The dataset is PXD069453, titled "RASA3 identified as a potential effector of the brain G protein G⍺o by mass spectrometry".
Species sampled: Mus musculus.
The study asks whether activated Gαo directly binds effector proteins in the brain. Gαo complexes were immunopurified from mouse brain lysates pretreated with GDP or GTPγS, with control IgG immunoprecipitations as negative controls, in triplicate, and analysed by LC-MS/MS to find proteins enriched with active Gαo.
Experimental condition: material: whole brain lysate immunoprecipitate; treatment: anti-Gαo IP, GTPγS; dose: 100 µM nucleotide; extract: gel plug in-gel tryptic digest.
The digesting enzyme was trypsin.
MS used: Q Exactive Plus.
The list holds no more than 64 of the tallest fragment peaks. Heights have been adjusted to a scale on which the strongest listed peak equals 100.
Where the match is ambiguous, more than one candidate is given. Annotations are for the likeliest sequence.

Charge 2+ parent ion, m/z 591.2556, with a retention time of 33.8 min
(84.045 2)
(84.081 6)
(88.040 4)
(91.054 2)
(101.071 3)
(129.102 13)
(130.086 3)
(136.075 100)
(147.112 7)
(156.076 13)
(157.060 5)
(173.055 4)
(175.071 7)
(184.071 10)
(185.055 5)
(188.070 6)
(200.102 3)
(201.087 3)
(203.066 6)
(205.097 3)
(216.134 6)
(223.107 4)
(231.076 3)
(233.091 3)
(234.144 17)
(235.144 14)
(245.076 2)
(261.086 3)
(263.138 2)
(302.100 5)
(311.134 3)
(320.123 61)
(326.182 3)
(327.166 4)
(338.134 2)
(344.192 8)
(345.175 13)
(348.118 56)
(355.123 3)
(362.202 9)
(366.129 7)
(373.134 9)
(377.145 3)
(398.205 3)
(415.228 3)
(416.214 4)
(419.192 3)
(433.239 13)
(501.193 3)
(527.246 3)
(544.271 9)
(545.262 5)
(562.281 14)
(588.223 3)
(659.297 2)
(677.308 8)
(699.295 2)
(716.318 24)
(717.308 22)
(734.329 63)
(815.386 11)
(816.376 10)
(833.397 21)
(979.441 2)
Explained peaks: none made
Proposed sequence: not identified